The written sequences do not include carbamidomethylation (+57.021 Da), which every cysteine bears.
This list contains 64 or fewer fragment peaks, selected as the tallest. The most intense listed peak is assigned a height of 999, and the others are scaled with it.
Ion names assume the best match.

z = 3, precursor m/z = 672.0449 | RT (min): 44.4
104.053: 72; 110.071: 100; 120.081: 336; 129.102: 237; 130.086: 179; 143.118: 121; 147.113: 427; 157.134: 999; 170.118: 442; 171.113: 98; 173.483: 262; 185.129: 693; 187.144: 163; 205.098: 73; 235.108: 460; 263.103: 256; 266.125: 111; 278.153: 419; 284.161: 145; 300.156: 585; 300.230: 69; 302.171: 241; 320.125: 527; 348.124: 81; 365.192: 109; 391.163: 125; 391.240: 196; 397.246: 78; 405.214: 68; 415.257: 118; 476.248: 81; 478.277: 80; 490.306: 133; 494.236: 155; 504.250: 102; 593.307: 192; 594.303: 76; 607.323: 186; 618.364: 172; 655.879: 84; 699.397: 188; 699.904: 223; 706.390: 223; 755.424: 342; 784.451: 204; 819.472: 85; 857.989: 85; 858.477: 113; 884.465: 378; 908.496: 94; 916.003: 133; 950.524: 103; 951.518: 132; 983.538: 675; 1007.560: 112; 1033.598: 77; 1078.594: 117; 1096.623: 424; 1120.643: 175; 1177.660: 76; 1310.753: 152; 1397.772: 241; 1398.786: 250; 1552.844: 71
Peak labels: 157.134 -> a2 | 185.129 -> b2 | 983.538 -> y8 | 300.156 -> b3 | 320.125 -> internal DFG | 235.108 -> internal DF-CO | 147.113 -> y1 | 1096.623 -> y9 | 278.153 -> y2 | 884.465 -> y7 | 755.424 -> y6 | 120.081 -> immonium F | 263.103 -> internal DF | 1398.786 -> y11 M+1 | 302.171 -> internal SK(hib) | 1397.772 -> y11 | 129.102 -> y1-H2O | 699.904 -> y11++ M+1 | 784.451 -> y13++ | 391.240 -> y3 | 699.397 -> y11++ | 130.086 -> y1-NH3 | 618.364 -> y5 | 494.236 -> internal VEHQ | 1310.753 -> y10 | 284.161 -> internal SK(hib)-H2O | 490.306 -> y4 | 391.163 -> internal ADFG | 143.118 -> internal GL-CO | 415.257 -> internal LSK(hib) | 1007.560 -> precursor++ | 266.125 -> internal HQ | 365.192 -> internal HQV | 504.250 -> b5 | 110.071 -> immonium H | 171.113 -> internal GL | 857.989 -> y14++ | 655.879 -> y10++ | 476.248 -> a5 | 478.277 -> internal HQVL | 397.246 -> internal LSK(hib)-H2O | 205.098 -> internal FG | 104.053 -> immonium M | 405.214 -> internal FGLS
Possible sequences:
* IADFGLSK(hib)IVEHQVLMK: 0.90
Calculated monoisotopic mass: 2013.0969 Da; Error: +7.9 ppm; Bonds covered: 15 of 16; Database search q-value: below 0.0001; From protein: Calcium/calmodulin-dependent protein kinase type IV (Camk4, P08414); Location: 179-195; Organism: Mus musculus; Observed mass: 2013.113 Da; Order taken from the database: I1-A2

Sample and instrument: Organism of origin: Mus musculus. The peptides result from digestion with trypsin. The instrument was Q Exactive Plus, and the fragmentation method was HCD.